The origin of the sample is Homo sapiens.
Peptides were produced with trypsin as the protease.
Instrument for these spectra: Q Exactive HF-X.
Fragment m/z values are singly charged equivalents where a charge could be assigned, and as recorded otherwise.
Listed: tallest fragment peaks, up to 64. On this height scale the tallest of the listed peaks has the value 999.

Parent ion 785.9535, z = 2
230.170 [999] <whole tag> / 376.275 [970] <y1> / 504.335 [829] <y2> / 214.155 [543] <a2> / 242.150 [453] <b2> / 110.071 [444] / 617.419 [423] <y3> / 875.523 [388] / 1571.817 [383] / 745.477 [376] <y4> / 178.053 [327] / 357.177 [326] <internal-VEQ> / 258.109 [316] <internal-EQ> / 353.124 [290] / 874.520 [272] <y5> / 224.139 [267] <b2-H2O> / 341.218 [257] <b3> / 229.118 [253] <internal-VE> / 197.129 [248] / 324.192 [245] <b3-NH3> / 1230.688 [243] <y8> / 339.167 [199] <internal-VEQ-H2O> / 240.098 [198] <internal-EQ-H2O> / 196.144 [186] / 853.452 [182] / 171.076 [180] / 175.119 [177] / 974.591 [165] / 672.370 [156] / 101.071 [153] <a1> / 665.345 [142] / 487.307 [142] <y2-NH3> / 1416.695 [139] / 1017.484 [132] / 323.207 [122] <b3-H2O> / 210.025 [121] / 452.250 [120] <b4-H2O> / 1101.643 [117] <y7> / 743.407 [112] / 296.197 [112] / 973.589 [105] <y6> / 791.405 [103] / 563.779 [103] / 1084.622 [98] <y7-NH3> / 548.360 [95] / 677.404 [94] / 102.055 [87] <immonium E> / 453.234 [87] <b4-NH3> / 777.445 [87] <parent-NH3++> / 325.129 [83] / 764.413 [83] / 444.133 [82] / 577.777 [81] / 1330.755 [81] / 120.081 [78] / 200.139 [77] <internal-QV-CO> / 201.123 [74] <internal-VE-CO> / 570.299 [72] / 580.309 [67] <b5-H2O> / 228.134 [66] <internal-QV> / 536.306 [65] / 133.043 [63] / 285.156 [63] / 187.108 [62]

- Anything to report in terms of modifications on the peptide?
  Yes. Modification(s): a TMT 6/10/11-plex tag on K11.

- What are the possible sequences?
  QLVEQVEQIQK[TMT6plex] (near certain, 99%)

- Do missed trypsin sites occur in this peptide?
  Count: 0.